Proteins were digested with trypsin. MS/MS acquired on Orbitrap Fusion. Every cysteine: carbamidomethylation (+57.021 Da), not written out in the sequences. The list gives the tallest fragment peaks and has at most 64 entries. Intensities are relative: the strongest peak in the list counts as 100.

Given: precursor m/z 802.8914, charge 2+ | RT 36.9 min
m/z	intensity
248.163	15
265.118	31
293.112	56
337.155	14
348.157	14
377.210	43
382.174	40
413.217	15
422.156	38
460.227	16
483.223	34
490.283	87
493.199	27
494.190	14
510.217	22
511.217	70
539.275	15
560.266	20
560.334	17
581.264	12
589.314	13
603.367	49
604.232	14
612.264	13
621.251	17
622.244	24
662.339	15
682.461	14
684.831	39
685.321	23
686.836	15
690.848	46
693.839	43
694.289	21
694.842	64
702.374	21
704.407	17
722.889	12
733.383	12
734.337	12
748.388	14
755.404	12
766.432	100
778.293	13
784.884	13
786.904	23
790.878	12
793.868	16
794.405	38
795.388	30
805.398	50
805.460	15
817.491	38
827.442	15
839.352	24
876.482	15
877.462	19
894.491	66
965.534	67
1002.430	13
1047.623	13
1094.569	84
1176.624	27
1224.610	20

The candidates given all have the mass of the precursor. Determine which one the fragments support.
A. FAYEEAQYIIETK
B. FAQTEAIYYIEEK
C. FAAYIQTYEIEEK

Choice A, FAYEEAQYIIETK.

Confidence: 99%
Matched peaks: 248.16 y2; 377.21 y3; 490.28 y4; 603.37 y5; 766.43 y6; 894.49 y7; 965.53 y8; 1094.57 y9; 693.84 y11²⁺; 382.17 b3; 511.22 b4; 839.35 b7; 1002.43 b8; 876.48 y7-H2O; 877.46 y7-NH3; 539.28 y9-NH3²⁺; 684.83 y11-H2O²⁺; 685.32 y11-NH3²⁺; 493.20 b4-H2O; 622.24 b5-H2O; 483.22 a4; 265.12 internal-YE-CO; 293.11 internal-YE; 422.16 internal-YEE